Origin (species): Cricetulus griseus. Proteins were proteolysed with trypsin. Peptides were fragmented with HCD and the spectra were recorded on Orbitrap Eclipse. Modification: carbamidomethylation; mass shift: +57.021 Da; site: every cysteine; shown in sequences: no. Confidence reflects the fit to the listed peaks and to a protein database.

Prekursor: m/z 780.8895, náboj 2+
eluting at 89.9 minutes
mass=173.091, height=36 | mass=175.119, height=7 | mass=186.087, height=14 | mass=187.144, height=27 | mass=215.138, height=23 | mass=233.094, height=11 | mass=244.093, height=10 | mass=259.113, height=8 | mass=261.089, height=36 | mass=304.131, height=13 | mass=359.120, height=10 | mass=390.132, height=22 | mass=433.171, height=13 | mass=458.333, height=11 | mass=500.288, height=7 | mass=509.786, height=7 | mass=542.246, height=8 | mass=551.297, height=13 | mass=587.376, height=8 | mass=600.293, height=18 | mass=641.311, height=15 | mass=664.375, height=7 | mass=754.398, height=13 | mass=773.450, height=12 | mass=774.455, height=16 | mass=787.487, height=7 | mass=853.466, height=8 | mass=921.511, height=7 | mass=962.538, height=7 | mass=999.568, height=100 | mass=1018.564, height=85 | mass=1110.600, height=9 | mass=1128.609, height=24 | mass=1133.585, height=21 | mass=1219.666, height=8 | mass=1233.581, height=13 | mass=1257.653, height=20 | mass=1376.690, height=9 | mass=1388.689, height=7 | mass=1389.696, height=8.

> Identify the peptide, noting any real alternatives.
TAMEEPDSLEVLVK, 99%

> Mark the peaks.
| m/z | ion |
|---|---|
| 458.333 | y4 |
| 587.376 | y5 |
| 787.487 | y7 |
| 999.568 | y9 |
| 500.288 | y9++ |
| 1128.609 | y10 |
| 1257.653 | y11 |
| 1388.689 | y12 |
| 173.091 | b2 |
| 304.131 | b3 |
| 433.171 | b4 |
| 1110.600 | y10-H2O |
| 390.132 | MEE internal |
| 542.246 | PDSLE internal |
| 641.311 | PDSLEV internal |
| 1389.696 | y12 iso1 |

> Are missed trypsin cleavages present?
Missed sites: 0.

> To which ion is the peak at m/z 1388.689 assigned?
It is y12 at m/z 1388.689: the last 12 residues (MEEPDSLEVLVK), charge 1+.

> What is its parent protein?
Large proline-rich protein BAG6 (Bag6, A0A9J7J2H4), residues 9 to 22 (shared; other genes: 4).

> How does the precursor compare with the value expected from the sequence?
Expected m/z 780.8949; deviation -6.9 ppm.